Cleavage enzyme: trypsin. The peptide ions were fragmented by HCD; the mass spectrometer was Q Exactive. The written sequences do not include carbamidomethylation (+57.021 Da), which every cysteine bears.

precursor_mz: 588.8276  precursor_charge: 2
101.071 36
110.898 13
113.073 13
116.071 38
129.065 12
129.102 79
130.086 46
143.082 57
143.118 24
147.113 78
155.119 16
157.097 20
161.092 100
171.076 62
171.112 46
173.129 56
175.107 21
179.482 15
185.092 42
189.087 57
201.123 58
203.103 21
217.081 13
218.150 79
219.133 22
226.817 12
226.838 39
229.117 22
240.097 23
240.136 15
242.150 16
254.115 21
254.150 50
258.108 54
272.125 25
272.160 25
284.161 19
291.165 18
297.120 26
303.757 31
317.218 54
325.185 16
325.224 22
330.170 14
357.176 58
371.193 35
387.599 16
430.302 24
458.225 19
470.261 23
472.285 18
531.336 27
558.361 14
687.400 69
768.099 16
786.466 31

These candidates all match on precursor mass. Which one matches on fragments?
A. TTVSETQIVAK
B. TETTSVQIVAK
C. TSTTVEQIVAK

Result: C, TSTTVEQIVAK.

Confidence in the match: secure, 99%
Peak assignments: {"147.113": "y1", "218.150": "y2", "317.218": "y3", "430.302": "y4", "558.361": "y5", "687.400": "y6", "786.466": "y7", "189.087": "b2", "129.102": "y1-H2O", "130.086": "y1-NH3", "201.123": "y2-NH3", "171.076": "b2-H2O", "272.125": "b3-H2O", "161.092": "a2", "357.176": "int. VEQ", "371.193": "int. EQI", "458.225": "int. TVEQ", "470.261": "int. VEQI", "101.071": "Imm-Q"}